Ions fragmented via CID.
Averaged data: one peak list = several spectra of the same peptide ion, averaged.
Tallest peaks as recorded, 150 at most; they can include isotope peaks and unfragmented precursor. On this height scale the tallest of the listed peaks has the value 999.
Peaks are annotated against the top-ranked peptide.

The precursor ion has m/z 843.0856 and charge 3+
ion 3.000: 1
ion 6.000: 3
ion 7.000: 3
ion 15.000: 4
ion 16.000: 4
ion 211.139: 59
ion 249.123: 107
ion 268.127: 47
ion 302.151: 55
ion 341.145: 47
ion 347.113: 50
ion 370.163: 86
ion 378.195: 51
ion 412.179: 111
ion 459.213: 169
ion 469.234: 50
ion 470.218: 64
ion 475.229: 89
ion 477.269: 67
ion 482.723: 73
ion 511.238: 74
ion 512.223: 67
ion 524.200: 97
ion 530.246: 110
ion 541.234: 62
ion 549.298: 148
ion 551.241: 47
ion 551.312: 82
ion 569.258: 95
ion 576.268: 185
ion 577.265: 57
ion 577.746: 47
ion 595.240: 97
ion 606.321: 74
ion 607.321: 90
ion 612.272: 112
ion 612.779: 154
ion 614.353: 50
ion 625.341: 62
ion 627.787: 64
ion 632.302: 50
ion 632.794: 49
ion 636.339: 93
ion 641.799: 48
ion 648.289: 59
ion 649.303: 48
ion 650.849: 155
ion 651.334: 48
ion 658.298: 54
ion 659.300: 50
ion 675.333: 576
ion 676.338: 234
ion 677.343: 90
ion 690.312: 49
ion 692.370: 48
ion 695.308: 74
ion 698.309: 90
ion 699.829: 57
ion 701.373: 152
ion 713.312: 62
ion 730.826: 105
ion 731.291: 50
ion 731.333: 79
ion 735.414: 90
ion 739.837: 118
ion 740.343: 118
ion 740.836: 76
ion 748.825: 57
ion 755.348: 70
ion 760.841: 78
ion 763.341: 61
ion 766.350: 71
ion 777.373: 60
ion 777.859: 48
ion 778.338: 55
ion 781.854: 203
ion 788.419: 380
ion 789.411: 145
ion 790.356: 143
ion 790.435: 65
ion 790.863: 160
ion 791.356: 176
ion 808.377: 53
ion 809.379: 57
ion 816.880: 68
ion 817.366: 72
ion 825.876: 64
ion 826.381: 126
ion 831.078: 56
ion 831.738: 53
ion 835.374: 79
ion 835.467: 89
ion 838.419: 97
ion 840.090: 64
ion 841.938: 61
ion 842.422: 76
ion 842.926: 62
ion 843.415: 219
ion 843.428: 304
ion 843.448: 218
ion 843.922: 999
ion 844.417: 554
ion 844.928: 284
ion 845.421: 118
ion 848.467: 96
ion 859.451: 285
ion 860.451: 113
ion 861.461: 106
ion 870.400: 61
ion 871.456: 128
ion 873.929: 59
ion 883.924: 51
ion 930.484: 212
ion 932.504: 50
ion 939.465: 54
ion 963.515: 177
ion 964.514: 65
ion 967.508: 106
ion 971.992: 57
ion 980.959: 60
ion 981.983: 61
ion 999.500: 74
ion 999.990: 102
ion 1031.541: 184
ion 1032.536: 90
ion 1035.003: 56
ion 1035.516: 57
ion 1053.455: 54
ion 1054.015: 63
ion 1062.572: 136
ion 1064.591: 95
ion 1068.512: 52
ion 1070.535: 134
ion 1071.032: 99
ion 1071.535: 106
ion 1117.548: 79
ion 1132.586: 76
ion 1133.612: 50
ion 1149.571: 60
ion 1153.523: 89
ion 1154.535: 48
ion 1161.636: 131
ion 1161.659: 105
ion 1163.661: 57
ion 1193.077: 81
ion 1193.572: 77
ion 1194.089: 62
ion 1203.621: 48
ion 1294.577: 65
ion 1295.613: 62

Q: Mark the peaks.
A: 475.229 y4+, 576.268 y5+ +T, 675.333 y6+ +V, 788.419 y7+ +I, 859.451 y8+ +A, 930.484 y9+ +A, 1031.541 y10+ +T, 1132.586 y11+ +T, 999.500 y20++, 1035.003 y21++ +A, 1070.535 y22++ +A, 1149.571 y24++ +SA, 1193.077 y25++ +S, 459.213 b6+, 530.246 b7+ +A, 658.298 b9+ +GA, 1053.455 b12+ +EHE, 612.272 b14++ +VA, 1294.577 b15+ +A, 698.309 b16++ +T, 748.825 b17++ +T, 870.400 b20++ +TAA, 370.163 b5-H2O+, 512.223 b7-H2O+, 569.258 b8-H2O+, 739.837 b17-H2O++, 790.356 b18-H2O++, 825.876 b19-H2O++, 1068.512 b24-H2O++, 577.265 y5+ 13C, 612.779 b14++ 13C, 676.338 y6+ 13C, 677.343 y6+ 13C2, 740.343 b17-H2O++ 13C, 740.836 b17-H2O++ 13C2, 789.411 y7+ 13C, 790.863 b18-H2O++ 13C, 791.356 b18-H2O++ 13C2, 826.381 b19-H2O++ 13C, 860.451 y8+ 13C, 861.461 y8+ 13C2, 999.990 y20++ 13C, 1032.536 y10+ 13C, 1035.516 y21++ 13C, 1071.032 y22++ 13C, 1071.535 y22++ 13C2, 1193.572 y25++ 13C, 1194.089 y25++ 13C2

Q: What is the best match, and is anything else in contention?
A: AASSAAAGAEHEVAATTTAAIVTTAHF
Conf.: 99%

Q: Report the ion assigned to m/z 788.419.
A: The ion observed at m/z 788.419 is y7+. It represents the last 7 residues (IVTTAHF), charge 1+.